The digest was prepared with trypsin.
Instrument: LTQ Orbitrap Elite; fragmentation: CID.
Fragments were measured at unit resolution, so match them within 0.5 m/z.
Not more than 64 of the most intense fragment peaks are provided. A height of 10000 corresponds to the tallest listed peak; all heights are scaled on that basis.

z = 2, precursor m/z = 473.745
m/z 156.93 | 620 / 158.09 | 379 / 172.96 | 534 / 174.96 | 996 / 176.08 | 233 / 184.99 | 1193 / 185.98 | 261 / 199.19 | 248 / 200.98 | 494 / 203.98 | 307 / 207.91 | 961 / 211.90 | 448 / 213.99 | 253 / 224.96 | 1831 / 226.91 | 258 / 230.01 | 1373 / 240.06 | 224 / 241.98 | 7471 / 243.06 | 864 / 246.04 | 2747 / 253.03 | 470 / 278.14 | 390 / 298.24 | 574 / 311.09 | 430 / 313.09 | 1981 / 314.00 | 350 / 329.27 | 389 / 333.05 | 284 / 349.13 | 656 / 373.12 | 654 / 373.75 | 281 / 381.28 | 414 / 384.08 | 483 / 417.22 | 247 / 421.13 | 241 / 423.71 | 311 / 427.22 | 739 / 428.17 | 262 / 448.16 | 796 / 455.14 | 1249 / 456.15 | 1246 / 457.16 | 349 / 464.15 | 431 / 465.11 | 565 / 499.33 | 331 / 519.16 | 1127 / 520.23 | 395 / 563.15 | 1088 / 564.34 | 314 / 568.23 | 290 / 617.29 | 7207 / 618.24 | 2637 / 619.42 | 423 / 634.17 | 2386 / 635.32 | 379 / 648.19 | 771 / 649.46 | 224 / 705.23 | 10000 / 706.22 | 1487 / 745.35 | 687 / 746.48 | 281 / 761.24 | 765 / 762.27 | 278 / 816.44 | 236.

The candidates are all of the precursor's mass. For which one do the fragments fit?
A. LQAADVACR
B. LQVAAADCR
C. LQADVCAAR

A, sequence LQAADVACR. Matches (b and y ions) = 13 for A, 6 for B and 9 for C.

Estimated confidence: 0.99
Peak annotations: 174.96 [y1] | 278.14 [y2] | 349.13 [y3] | 448.16 [y4] | 563.15 [y5] | 634.17 [y6] | 705.23 [y7] | 241.98 [b2] | 313.09 [b3] | 384.08 [b4] | 224.96 [b2-17] | 213.99 [a2] | 564.34 [y5 isotope] | 635.32 [y6 isotope] | 706.22 [y7 isotope]